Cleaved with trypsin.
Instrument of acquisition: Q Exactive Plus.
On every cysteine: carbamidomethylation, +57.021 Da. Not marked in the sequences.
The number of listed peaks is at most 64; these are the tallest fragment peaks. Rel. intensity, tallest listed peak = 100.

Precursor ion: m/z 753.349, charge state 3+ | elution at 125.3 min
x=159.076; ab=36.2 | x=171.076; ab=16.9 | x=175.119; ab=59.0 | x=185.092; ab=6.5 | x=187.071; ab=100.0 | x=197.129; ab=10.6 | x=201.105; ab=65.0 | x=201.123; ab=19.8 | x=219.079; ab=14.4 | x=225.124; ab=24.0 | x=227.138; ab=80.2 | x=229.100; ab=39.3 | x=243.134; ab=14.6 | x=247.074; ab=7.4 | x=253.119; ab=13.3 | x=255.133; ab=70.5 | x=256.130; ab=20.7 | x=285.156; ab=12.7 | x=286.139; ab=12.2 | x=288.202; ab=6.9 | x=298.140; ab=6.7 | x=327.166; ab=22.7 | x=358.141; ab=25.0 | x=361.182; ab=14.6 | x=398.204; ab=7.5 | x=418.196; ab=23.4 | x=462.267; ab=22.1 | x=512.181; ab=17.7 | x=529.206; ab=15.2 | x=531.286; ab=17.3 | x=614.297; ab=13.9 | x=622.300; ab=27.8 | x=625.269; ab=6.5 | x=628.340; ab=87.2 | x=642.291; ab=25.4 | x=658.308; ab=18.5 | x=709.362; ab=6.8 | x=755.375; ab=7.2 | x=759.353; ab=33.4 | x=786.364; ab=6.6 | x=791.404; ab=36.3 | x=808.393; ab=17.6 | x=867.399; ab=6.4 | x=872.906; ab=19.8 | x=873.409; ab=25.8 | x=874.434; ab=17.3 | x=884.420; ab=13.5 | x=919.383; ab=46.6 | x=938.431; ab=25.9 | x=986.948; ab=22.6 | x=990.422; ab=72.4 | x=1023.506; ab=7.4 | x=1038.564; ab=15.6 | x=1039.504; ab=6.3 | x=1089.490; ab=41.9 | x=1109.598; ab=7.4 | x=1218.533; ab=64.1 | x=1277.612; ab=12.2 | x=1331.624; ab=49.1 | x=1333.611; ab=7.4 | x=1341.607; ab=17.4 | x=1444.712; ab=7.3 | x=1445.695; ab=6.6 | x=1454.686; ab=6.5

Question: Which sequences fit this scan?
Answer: {"GEVPMEGNLLEVACHCSSLR": 0.99}

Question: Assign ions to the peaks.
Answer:
159.08	a2
175.12	y1
187.07	b2
197.13	internal VP
201.11	internal PM-CO
201.12	internal SL
225.12	internal LE-H2O
229.10	internal PM
243.13	internal LE
285.16	internal GNL
286.14	b3
288.20	y2
358.14	internal PME
462.27	y4
529.21	internal PMEGN
622.30	y5
625.27	b6-H2O
642.29	internal PMEGNL
658.31	y17 3+
759.35	y6
808.39	y14 2+
872.91	y15 2+
873.41	y15 2+ 13C
919.38	y7
938.43	y16 2+
986.95	y17 2+
990.42	y8
1089.49	y9
1218.53	y10
1331.62	y11
1444.71	y12